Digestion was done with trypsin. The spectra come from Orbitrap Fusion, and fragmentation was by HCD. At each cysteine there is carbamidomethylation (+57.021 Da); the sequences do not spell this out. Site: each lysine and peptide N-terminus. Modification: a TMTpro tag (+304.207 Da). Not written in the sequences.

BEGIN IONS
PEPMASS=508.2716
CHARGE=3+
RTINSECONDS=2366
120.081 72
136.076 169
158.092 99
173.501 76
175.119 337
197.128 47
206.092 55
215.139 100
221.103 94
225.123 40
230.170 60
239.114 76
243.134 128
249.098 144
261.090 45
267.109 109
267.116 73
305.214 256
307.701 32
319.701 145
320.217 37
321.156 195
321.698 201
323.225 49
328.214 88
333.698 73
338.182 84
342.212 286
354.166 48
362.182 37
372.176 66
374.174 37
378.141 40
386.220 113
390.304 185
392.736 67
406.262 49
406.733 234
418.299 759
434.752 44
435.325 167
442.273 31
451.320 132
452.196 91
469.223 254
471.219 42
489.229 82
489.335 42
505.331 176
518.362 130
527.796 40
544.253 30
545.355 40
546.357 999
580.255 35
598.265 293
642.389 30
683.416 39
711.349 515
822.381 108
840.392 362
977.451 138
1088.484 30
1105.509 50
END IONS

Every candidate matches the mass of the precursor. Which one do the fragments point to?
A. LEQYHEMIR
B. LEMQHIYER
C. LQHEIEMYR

Best fit: C
The matched b and y ions number 3 for A, 3 for B and 15 for C.

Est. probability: 99%
Peak labels: Y immonium 136.076; y1-NH3 158.092; y1 175.119; EI-CO internal 215.139; EI-H2O internal 225.123; HE-CO internal 239.114; EI internal 243.134; HE-H2O internal 249.098; EM internal 261.090; HE internal 267.109; intact tag 305.214; y2-NH3 321.156; b3-NH3 2+ 333.698; y2 338.182; b3 2+ 342.212; EIE-H2O internal 354.166; EIE internal 372.176; IEM internal 374.174; a1 390.304; b4 2+ 406.733; b1 418.299; y3-NH3 452.196; y3 469.223; y7 2+ 489.229; a2 518.362; b6 2+ 527.796; y8-H2O 2+ 544.253; b2 546.357; y4-H2O 580.255; y4 598.265; b3 683.416; y5 711.349; y6-H2O 822.381; y6 840.392; y7 977.451; y8-NH3 1088.484; y8 1105.509